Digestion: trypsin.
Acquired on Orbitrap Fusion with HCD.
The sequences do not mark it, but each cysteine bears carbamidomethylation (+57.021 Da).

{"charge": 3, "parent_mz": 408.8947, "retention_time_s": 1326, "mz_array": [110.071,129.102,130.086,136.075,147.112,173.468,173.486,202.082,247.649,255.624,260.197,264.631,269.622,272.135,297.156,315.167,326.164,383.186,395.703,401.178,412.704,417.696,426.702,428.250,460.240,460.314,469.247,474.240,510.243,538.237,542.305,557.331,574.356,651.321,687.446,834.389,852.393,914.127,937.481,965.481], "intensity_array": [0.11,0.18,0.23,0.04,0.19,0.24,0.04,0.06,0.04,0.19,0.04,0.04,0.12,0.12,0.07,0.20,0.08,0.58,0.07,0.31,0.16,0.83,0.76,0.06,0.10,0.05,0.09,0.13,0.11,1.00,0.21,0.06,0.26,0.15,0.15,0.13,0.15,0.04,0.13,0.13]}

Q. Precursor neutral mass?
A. (m/z − 1.00728) × 3 = 1223.662 Da.

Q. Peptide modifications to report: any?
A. No modification to report.

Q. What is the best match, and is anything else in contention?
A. {"RDEHINSLIK": 0.99}

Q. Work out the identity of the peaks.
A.
b(4)	538.237
b(7)-H2O++	417.696
b(7)++	426.702
b(6)++	383.186
b(3)	401.178
y(5)	574.356
y(1)-NH3	130.086
internal INS	315.167
y(1)	147.112
y(1)-H2O	129.102
b(7)	852.393
y(6)	687.446
b(5)	651.321
a(8)	937.481
b(7)-H2O	834.389
b(8)-H2O++	474.240
b(8)	965.481
b(2)	272.135
b(4)++	269.622
a(4)	510.243
imm H	110.071
b(5)++	326.164
internal INS-H2O	297.156
y(5)-NH3	557.331
internal NS	202.082
internal INSL	428.250
y(4)	460.314
y(2)	260.197

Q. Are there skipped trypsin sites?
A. Cleavage did not occur after R1; the total is 1.

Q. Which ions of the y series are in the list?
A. y1, y2, y4, y5 and y6.

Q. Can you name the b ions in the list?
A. b2, b3, b4, b5, b6, b7 and b8.

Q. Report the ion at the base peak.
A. That's b(4) at m/z 538.237, in other words the first 4 residues (RDEH), charge 1+.